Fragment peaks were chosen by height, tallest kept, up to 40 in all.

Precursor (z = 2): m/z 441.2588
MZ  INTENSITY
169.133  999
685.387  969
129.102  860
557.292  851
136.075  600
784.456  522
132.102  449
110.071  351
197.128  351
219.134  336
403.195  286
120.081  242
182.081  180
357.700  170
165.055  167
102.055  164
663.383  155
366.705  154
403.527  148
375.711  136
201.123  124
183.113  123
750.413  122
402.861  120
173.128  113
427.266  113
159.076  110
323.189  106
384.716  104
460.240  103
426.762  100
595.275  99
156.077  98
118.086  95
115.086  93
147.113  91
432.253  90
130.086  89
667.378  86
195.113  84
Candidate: PVKPPGSSL
Confidence: secure, 99%
Close rivals: none in contention
Mods: none
Calculated monoisotopic mass: 880.5018 Da
Precursor error: +1.4 ppm
Backbone bonds with an ion: 6 of 8
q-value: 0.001
Protein: GRB2-associated-binding protein 1 (GAB1, Q13480)
Species: Homo sapiens
Neutral mass: 880.503 Da
Order not fixed by the main ion series: P5-S7
Ion assignments: {"y1+": 132.102, "a2+": 169.133, "int. PP": 195.113, "b2+": 197.128, "y2-H2O+": 201.123, "y2+": 219.134, "b7-H2O++": 323.189, "b8-H2O++": 366.705, "b8++": 375.711, "p-H2O++": 432.253, "y5+": 460.240, "y6+": 557.292, "b7+": 663.383, "y7-H2O+": 667.378, "y7+": 685.387, "b8+": 750.413, "y8+": 784.456}

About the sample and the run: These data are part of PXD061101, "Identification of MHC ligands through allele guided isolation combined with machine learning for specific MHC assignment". The sample was prepared from Homo sapiens. The study tests how the acetonitrile concentration used to elute MHC class I ligands from C18 cartridges changes which ligands are recovered, including modified peptides and allele-specific ligands. Immunoprecipitated MHC eluates from one cell line lysate were split and eluted with 5%, 20%, 35%, 50% acetonitrile or a sequential mix. The data also support a new MHC class I ligand prediction algorithm. Sample conditions: strain: LP-1; material: cell line MHC class I immunopeptides; extract: 20% acetonitrile C18 elution. No protease was used to prepare these peptides. Measured on Q Exactive (HCD).